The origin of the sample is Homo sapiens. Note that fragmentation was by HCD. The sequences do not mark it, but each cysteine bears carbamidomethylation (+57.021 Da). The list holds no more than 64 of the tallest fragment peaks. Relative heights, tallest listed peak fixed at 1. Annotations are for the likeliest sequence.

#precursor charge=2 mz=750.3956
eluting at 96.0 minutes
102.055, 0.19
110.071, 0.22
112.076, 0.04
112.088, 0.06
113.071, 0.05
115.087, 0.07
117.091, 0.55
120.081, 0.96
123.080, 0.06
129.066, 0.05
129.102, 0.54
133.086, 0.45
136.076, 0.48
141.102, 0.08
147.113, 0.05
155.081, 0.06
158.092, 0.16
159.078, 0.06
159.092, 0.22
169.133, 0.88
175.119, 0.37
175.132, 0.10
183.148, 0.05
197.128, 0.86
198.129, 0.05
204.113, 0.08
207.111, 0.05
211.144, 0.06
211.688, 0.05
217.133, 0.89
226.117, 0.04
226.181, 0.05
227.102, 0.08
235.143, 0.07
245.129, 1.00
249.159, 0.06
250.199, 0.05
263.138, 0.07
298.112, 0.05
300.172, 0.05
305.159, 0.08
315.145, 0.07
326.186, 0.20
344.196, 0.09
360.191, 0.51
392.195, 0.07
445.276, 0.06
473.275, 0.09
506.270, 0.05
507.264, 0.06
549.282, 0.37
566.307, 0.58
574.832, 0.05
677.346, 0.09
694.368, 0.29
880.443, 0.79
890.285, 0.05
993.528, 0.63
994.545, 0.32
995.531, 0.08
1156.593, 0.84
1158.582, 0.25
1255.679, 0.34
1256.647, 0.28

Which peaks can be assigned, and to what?
y1 +R 175.12, y4 +PFF 566.31, y5 +Q 694.37, y6 +W 880.44, y7 +L 993.53, y8 +Y 1156.59, b2 +FP 245.13, b3 +V 344.20, b4 +Y 507.26, y1-NH3 158.09, y2-NH3 305.16, y4-NH3 549.28, y5-NH3 677.35, b3-H2O 326.19, a2 217.13, internal PV-CO 169.13, internal PV 197.13, internal QP 226.12, internal VY-CO 235.14, internal VY 263.14, internal LW 300.17, internal WQ 315.15, internal PVY 360.19, internal PFF 392.20, internal PVYL 473.28, R-NH3 immonium 112.09, F immonium 120.08, Y immonium 136.08, W immonium 159.09, internal PV iso1 198.13

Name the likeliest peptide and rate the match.
FPVYLWQPFFR [secure, 99%]

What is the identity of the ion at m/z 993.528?
The ion y7 gives the peak at m/z 993.528; it corresponds to the last 7 residues (LWQPFFR), charge 1+.

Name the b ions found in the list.
b2, b3 and b4.

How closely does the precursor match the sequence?
Referenced to the computed m/z of 750.3953, the error is +0.3 ppm.

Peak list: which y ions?
y1, y4, y5, y6, y7 and y8.